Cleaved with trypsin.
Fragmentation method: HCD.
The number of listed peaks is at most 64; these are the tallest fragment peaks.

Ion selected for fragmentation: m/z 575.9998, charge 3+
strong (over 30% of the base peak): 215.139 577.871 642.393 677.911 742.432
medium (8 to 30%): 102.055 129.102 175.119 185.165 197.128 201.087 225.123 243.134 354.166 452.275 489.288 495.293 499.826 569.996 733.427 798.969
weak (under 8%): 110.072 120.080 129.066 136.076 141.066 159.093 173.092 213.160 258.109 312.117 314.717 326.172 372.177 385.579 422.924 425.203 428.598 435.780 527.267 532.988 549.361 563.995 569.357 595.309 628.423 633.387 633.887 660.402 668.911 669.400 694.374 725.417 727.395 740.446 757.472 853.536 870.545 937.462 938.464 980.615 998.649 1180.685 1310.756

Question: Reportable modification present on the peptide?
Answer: No, nothing to report.

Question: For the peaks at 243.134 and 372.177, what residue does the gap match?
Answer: The distance between the peaks is 129.043, which fits the residue mass of glutamate (E), 129.043.

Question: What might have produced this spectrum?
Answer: ELEAEGVKLELALRR (confidence 99%)

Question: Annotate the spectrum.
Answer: [(175.119, "y1"), (628.423, "y5"), (314.717, "y5^2+"), (757.472, "y6"), (870.545, "y7"), (435.780, "y7^2+"), (998.649, "y8"), (499.826, "y8^2+"), (549.361, "y9^2+"), (577.871, "y10^2+"), (642.393, "y11^2+"), (677.911, "y12^2+"), (452.275, "y12^3+"), (742.432, "y13^2+"), (495.293, "y13^3+"), (798.969, "y14^2+"), (532.988, "y14^3+"), (243.134, "b2"), (372.177, "b3"), (740.446, "y6-17"), (569.357, "y10-17^2+"), (633.387, "y11-18^2+"), (668.911, "y12-18^2+"), (669.400, "y12-17^2+"), (733.427, "y13-18^2+"), (225.123, "b2-18"), (354.166, "b3-18"), (425.203, "b4-18"), (102.055, "a1"), (215.139, "a2"), (569.996, "parent-18^3+"), (173.092, "int(EA-28)"), (201.087, "int(EA)"), (258.109, "int(AEG)"), (633.887, "y11-18^2+ isotope")]